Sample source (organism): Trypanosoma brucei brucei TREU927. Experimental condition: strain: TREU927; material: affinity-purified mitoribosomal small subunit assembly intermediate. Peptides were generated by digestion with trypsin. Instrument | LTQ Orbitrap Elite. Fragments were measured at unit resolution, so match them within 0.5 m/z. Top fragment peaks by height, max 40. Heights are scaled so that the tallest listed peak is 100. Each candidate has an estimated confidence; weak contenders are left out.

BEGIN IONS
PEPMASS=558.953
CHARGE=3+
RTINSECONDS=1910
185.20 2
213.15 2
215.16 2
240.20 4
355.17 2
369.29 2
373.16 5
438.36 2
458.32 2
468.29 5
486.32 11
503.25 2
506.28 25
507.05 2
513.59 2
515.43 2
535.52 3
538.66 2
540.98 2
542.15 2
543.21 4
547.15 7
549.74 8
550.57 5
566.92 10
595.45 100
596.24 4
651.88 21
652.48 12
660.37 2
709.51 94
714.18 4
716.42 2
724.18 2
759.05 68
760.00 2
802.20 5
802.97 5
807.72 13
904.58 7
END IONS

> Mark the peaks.
503.25 is y4, 566.92 is y9^2+, 595.45 is y10^2+, 651.88 is y11^2+, 709.51 is y12^2+, 759.05 is y13^2+, 506.28 is y13^3+, 486.32 is b5, 543.21 is b6, 240.20 is b3-18, 468.29 is b5-18

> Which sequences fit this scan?
ASVDIGPNRFDLNEK, firm, 99%

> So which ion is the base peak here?
That peak, m/z 595.45, is y10^2+: the last 10 residues (GPNRFDLNEK), charge 2+.

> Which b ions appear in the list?
b5 and b6.

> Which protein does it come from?
tRNA/rRNA methyltransferase SpoU type domain-containing protein (Tb09.211.3800, Q38DC9), residues 461 to 475.